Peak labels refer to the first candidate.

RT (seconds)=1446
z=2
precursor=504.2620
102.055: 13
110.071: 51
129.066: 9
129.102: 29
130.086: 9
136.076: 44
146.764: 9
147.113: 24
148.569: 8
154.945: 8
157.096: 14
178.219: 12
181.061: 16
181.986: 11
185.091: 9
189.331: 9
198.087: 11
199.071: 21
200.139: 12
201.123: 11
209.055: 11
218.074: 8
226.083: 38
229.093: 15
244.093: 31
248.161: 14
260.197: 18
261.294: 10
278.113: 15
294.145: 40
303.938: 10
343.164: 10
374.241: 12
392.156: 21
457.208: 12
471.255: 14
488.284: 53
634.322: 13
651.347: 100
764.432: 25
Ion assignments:
* 147.113 = y1 +K
* 260.197 = y2 +I
* 374.241 = y3 +N
* 488.284 = y4 +N
* 651.347 = y5 +Y
* 764.432 = y6 +I
* 244.093 = b2 +EN
* 129.102 = y1-H2O
* 130.086 = y1-NH3
* 471.255 = y4-NH3
* 634.322 = y5-NH3
* 226.083 = b2-H2O
* 102.055 = a1
* 229.093 = int(NN)
* 278.113 = int(YN)
* 392.156 = int(YNN)
* 136.076 = immonium Y
Ranked matches:
1. ENIYNNIK	99%
Modifications: none; Precursor error: +1.1 ppm; Bonds covered: 6 of 7; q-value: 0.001; Protein match: Acyl-(Acyl carrier protein)-like protein (Fjoh_0320, A5FN71); Protein positions: 80-87; Neutral mass: 1006.509 Da; Stretches of unproven order: E1-N2

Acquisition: The sample was obtained from Flavobacterium johnsoniae UW101. The sample: strain: UW101; extract: SDS-PAGE gel bands, trypsin digest. Digest: trypsin. These spectra were measured on Orbitrap Fusion Lumos.